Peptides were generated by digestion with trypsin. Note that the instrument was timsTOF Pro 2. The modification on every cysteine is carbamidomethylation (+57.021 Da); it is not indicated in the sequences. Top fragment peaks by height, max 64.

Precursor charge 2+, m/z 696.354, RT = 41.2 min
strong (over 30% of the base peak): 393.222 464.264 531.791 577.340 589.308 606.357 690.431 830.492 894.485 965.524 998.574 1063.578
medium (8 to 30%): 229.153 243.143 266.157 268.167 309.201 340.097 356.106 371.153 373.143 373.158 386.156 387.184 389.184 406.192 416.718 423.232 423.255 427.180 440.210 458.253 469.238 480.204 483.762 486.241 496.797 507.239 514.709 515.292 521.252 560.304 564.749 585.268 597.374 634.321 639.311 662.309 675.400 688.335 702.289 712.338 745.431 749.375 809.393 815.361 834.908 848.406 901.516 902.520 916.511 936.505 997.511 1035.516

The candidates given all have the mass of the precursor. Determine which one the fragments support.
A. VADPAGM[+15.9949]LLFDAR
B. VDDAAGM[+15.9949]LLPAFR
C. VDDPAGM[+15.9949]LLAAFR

Option C: VDDPAGM[+15.9949]LLAAFR. Matched b and y ions by option: 0 for A, 3 for B and 11 for C.

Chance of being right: 0.99
Fragment ions: 393.222 y3, 464.264 y4, 577.340 y5, 690.431 y6, 894.485 y8, 965.524 y9, 531.791 y10 2+, 589.308 y11 2+, 427.180 b4, 702.289 b7, 815.361 b8, 830.492 y8-CH4SO, 998.574 y10-CH4SO, 480.204 b5-H2O, 389.184 int(AGM[+15.9949]L), 486.241 int(PAGM[+15.9949]L)